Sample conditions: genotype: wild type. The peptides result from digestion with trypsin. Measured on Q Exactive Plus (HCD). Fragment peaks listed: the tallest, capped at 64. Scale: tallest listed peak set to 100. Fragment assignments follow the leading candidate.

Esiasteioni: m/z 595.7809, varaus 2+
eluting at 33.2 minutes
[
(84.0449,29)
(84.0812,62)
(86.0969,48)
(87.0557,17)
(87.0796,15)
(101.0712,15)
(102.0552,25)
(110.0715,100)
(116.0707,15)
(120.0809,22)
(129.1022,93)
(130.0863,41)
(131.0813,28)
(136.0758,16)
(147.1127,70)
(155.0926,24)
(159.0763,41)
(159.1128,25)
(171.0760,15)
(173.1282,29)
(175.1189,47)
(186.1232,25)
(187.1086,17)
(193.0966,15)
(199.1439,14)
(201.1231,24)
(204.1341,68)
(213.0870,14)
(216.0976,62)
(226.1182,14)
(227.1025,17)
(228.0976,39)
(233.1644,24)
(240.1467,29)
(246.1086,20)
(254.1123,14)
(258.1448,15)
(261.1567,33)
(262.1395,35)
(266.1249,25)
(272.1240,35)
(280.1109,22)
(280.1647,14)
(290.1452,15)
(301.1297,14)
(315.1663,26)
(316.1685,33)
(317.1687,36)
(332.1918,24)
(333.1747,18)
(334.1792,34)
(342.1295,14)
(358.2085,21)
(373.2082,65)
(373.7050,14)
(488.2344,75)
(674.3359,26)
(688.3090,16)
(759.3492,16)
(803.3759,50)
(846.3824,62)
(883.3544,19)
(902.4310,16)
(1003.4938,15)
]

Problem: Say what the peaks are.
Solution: y1-H2O at 129.1022 | y4 at 488.2344 | y1 at 147.1127 | immonium K-NH3 at 84.0812 | y8 at 846.3824 | y1-NH3 at 130.0863 | b2 at 159.0763 | b3-H2O at 228.0976 | y2 at 262.1395 | AAE internal at 272.1240 | immonium E-H2O at 84.0449 | a2 at 131.0813 | immonium E at 102.0552 | b3 at 246.1086 | y6 at 688.3090 | y7 at 759.3492 | ASV internal at 258.1448 | AAE-H2O internal at 254.1123 | PED internal at 342.1295

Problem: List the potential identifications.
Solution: SASVSAAEPEDK - 0.99

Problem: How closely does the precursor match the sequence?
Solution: Error in ppm: +0.8 (calculated m/z 595.7804).

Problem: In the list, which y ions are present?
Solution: y1, y2, y4, y6, y7 and y8.